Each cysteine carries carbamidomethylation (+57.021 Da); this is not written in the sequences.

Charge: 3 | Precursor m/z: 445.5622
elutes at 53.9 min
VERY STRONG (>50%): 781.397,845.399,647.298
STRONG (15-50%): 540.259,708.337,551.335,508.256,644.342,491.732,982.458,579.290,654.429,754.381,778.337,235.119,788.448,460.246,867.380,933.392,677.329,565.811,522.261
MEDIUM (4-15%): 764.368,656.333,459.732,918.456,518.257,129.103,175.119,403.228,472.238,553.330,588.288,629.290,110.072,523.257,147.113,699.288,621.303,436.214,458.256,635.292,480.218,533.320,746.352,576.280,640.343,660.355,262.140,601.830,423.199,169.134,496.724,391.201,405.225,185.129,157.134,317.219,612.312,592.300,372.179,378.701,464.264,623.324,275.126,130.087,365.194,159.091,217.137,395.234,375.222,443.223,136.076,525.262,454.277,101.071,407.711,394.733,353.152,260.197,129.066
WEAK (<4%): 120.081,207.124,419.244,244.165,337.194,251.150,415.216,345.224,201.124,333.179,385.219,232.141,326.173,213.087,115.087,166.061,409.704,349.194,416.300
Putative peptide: IAAPHHWM[+15.9949]LDK
Assignment confidence: 99%
Mods: oxidation on M8 | Theoretical neutral mass: 1333.6601 Da | Explained intensity: 42% | Cleavages seen: 9 of 10 | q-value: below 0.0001 | Protein: 40S ribosomal protein S4 (TgIb.0120c, A0ABF7PGW4) | Position in protein: 12-22 | Organism: Toxoplasma gondii
Identified fragments:
110.07	imm. H
129.10	y1-H2O
130.09	y1-NH3
147.11	y1
157.13	a2
159.09	imm. W
185.13	b2
262.14	y2
372.18	internal PHH
375.22	y3
391.20	y6-CH4SO 2+
423.20	y6 2+
459.73	y7-CH4SO 2+
491.73	y7 2+
508.26	y8-CH4SO 2+
522.26	y4
540.26	y8 2+
644.34	y5-CH4SO
708.34	y5
781.40	y6-CH4SO
845.40	y6
918.46	y7-CH4SO
982.46	y7

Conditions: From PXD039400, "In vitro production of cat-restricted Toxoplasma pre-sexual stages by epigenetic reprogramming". Species in the dataset: Homo sapiens and Toxoplasma gondii RH. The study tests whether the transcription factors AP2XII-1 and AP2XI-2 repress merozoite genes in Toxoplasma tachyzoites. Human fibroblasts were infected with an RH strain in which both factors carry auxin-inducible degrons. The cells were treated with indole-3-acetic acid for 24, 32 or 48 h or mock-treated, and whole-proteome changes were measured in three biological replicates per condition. Sample conditions: strain: RH AP2XII-1 mAID / AP2XI-2 mAID; material: infected human foreskin fibroblast cells; genotype: AP2XII-1 and AP2XI-2 conditional double knockdown (auxin-inducible degron); treatment: indole-3-acetic acid (AP2 depletion); time: 48 h; medium: DMEM with 10% fetal bovine serum. The protein sample was treated with trypsin for digestion. Instrument used: Q Exactive HF.